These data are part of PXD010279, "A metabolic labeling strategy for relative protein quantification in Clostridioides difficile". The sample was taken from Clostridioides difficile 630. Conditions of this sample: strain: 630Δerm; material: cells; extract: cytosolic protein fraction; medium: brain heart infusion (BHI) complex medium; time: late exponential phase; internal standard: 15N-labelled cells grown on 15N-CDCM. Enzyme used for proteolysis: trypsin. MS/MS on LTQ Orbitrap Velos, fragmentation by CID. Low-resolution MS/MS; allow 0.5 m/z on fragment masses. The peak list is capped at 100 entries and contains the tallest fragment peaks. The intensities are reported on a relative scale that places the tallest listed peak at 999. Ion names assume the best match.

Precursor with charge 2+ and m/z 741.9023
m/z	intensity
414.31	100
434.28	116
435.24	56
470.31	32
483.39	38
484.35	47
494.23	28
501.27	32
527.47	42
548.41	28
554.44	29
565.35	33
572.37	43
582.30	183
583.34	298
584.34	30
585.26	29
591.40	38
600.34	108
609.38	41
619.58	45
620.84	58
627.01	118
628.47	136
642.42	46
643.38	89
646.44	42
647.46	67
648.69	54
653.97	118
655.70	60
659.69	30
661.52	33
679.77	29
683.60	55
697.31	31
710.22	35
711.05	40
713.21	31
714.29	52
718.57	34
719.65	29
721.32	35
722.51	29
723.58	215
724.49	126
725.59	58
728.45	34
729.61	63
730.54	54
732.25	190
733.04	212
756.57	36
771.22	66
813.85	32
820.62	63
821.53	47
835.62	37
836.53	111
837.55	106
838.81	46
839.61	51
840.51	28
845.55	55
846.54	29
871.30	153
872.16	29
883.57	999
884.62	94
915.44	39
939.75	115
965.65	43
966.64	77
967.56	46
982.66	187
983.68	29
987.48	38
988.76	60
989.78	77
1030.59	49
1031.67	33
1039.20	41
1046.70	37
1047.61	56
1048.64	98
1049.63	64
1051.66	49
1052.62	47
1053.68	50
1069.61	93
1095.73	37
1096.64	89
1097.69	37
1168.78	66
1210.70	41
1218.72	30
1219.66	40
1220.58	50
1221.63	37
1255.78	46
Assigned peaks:
- 414.31: y4
- 484.35: b5-NH3
- 501.27: b5
- 572.37: a6
- 582.30: b6-H2O
- 583.34: b6-NH3
- 584.34: b6-NH3 isotope
- 600.34: b6
- 628.47: y12 2+
- 697.31: b7
- 733.04: parent-H2O 2+
- 883.57: y8
- 884.62: y8 isotope
- 965.65: y9-NH3
- 982.66: y9
- 983.68: y9 isotope
- 1051.66: b10-H2O
- 1053.68: y10
- 1069.61: b10
- 1168.78: y11
- 1255.78: y12
Assignment: LNSN[Deamidated]AVPMQLPIGK
Certainty: fairly high
Runners-up: LN[Deamidated]SNAVPMQLPIGK (very low)
Modified residues: deamidation on N4
Precursor error: -0.8 ppm
Bond coverage: 7 of 13
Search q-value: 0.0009
Species: Clostridioides difficile
Order taken from the database: L1-N2, M8-L10, P11-K14